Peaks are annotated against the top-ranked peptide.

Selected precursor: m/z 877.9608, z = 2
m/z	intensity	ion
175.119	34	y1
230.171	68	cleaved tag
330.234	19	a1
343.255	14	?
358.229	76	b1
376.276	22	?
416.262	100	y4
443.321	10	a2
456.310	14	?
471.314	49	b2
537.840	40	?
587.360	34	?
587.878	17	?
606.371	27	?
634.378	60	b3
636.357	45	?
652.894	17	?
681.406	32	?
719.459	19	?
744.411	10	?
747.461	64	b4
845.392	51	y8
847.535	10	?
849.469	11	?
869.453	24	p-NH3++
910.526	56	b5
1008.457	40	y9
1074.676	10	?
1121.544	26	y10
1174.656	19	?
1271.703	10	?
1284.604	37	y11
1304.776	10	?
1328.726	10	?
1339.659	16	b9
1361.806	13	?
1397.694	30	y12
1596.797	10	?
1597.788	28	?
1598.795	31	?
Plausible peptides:
- [TMT6plex]-QLYIYPGC[Carbamidomethyl]DAGIR, very high
Elemental formula: C76[13C]4H124N19[15N]O22S; Calculated monoisotopic mass: 1753.9024 Da; Precursor error: +2.6 ppm; Explained intensity: 63%; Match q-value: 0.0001; Measured neutral mass: 1753.907 Da

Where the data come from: Sampled organism(s): Rattus norvegicus. Digestion: trypsin. Setup: Q Exactive HF, HCD.